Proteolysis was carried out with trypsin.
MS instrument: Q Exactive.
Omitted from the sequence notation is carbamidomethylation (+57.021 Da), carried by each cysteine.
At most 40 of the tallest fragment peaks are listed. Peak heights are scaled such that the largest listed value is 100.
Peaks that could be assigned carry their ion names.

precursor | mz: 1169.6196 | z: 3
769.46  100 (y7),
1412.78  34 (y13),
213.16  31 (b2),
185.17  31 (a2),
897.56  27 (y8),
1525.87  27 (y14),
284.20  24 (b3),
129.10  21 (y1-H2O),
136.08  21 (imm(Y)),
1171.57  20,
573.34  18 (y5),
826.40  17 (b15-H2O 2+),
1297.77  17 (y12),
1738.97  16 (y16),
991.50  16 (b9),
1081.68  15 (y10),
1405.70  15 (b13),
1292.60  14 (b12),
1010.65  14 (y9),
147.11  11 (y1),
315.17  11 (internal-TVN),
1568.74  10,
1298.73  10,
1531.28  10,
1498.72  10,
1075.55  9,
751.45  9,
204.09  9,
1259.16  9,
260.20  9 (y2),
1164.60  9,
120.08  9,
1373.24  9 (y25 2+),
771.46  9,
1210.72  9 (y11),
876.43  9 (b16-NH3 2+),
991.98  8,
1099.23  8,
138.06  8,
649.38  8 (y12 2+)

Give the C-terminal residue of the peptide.
K = lysine.

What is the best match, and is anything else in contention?
LVAYAEDTKGDEIYTVNVIDSEALKPVGQQLK - 0.99

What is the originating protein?
Prolyl endopeptidase (C24_LOCUS4033, A0A5S9WNP3), residues 246 to 277 (not unique: other genes encoding it, 4).

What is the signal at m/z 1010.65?
At m/z 1010.65: y9, corresponding to the last 9 residues (LKPVGQQLK), charge 1+.

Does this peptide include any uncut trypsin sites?
1, located after K9.